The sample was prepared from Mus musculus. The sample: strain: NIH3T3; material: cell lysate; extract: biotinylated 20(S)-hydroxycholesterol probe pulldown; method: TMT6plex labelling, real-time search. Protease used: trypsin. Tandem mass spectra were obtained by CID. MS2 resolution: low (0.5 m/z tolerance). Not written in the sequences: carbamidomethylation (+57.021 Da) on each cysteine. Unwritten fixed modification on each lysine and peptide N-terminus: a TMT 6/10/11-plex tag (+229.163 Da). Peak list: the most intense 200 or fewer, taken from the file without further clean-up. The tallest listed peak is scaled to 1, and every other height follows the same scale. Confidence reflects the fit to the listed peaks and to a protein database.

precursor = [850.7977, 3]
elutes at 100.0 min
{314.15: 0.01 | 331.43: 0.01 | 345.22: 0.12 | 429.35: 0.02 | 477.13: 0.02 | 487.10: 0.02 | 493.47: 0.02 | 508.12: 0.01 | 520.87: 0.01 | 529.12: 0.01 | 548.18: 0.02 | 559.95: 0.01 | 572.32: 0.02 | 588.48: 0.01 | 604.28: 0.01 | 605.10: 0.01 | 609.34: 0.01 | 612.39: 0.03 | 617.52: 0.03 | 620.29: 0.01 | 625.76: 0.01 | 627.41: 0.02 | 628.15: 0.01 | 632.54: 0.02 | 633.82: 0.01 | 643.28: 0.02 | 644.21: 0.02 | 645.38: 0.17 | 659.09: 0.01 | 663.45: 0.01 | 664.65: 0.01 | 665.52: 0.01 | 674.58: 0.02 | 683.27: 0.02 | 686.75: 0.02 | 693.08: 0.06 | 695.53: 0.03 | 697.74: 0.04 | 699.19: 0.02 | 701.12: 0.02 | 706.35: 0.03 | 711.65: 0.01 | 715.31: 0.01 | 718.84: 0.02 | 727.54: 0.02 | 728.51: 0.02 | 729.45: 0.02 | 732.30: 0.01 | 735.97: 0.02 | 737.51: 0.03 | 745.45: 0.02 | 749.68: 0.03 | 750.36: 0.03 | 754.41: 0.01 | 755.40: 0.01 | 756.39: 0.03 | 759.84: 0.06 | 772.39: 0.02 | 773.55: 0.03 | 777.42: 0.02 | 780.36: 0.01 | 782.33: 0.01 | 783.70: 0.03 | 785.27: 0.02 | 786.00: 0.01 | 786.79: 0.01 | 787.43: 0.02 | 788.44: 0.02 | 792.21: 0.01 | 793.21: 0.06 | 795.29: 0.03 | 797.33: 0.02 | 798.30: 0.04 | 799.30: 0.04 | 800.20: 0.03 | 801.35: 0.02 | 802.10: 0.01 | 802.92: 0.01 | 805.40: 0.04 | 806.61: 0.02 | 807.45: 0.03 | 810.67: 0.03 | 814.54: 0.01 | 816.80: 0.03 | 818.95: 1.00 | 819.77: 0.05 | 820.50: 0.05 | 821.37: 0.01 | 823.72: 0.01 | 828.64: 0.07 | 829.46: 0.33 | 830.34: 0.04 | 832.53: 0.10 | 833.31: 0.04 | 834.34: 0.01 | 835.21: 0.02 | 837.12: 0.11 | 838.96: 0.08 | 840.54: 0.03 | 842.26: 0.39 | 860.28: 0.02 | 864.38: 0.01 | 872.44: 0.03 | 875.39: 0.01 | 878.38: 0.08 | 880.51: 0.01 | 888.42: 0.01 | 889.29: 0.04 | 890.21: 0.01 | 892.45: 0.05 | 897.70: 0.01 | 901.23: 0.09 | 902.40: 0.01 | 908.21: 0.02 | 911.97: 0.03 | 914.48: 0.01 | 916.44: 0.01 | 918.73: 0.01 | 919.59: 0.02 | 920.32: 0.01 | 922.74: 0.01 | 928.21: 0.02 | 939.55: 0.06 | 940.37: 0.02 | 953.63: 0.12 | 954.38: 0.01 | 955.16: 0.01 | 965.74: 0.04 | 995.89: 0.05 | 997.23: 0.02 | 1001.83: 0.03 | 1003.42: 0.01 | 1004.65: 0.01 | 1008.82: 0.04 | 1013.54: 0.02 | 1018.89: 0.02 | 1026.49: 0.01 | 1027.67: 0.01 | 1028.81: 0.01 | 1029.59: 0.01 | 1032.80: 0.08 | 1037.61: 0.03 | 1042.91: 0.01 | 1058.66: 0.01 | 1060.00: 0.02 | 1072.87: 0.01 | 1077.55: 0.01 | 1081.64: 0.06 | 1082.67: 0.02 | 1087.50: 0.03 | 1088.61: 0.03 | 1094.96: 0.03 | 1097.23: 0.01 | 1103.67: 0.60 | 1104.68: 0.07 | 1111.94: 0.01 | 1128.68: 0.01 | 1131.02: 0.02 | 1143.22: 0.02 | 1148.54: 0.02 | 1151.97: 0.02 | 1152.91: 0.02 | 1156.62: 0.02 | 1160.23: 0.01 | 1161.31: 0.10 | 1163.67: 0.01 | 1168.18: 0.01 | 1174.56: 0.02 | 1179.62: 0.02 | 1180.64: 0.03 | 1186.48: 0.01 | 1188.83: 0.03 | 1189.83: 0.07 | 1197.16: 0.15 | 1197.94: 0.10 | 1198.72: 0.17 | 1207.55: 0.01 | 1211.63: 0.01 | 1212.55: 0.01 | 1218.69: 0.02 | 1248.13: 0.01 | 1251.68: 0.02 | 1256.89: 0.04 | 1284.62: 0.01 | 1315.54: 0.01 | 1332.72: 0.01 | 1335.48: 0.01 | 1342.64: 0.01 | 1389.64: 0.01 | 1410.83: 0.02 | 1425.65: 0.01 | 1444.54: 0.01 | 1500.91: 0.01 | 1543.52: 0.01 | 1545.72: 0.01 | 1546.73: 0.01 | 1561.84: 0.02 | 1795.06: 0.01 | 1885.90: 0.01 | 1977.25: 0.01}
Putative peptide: N[Deamidated]YLEQPGKECVQPATK
Match confidence: 0.98
Modified residues: deamidation on N1
Elemental formula: C104[13C]12H187N24[15N]3O34S
Theoretical neutral mass: 2549.3768 Da
Share of listed intensity explained: 22%
Bonds covered: 10 of 15
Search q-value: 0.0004
Protein's organism: Mus musculus
Measured neutral mass: 2549.371 Da
Residues the ladder does not order: Y2-L3, G7-K8, E9-C10, P13-A14, T15-K16
Peak identities: 345.22 b1; 645.38 y4; 695.53 b8++; 750.36 b4; 773.55 y5; 788.44 y10++; 837.12 y11++; 872.44 y6; 878.38 b5; 901.23 y12++; 953.63 b12++; 965.74 y13++; 1032.80 y7 or b7; 1037.61 b14++; 1103.67 y15++; 1161.31 y8